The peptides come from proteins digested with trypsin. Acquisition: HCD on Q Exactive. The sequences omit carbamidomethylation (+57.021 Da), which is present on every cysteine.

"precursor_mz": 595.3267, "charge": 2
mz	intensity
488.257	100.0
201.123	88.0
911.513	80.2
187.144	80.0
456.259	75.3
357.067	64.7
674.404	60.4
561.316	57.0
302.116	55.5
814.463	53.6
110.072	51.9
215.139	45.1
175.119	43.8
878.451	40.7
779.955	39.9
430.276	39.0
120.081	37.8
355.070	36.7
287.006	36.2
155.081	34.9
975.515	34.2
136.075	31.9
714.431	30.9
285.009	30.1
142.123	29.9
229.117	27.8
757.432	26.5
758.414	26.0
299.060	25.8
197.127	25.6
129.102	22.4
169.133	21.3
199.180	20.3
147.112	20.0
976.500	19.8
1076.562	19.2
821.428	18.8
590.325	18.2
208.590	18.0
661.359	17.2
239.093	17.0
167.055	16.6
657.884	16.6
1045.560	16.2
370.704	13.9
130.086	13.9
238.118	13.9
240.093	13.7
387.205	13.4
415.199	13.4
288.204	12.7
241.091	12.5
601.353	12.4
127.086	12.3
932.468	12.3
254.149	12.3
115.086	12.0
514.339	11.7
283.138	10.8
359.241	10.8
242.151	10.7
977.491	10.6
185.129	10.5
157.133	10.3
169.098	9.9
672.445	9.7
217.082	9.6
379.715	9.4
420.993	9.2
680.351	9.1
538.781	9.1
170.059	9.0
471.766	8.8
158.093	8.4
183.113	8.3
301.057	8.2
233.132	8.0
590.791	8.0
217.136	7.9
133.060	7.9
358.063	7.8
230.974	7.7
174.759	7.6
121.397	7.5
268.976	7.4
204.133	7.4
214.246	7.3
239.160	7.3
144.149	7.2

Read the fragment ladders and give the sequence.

Precursor m/z 595.3267 at 2+ works out to 1188.639 Da neutral mass.

y ions in order from the C-terminus, measured from water plus a proton (19.018):
y1 175.119: +156.101 = R
y2 288.204: +113.085 = L/I
y3 359.241: +71.037 = A
y4 430.276: +71.035 = A
y5 561.316: +131.040 = M
y6 674.404: +113.088 = L/I
y7 821.428: +147.024 = M(+15.99)
y8 878.451: +57.023 = G
y9 975.515: +97.064 = P
y10 1076.562: +101.047 = T
Delta (MH+ - last y): 113.08 = L/I

The matched peptide reads ITPGM(ox)LMAALR and has a calculated mass of 1188.636 Da. These steps cannot tell L from I.

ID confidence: confident, 99%
Assigned peaks: 175.12 is y1 +R, 288.20 is y2 +L, 359.24 is y3 +A, 430.28 is y4 +A, 561.32 is y5 +M, 674.40 is y6 +L, 821.43 is y7 +M(ox), 878.45 is y8 +G, 975.52 is y9 +P, 488.26 is y9++, 1076.56 is y10 +T, 538.78 is y10++, 215.14 is b2 +IT, 158.09 is y1-NH3, 757.43 is y7-CH4SO, 814.46 is y8-CH4SO, 911.51 is y9-CH4SO, 456.26 is y9-CH4SO++, 197.13 is b2-H2O, 187.14 is a2, 302.12 is internal-PGM(ox), 387.21 is internal-LMAA, 415.20 is internal-PGM(ox)L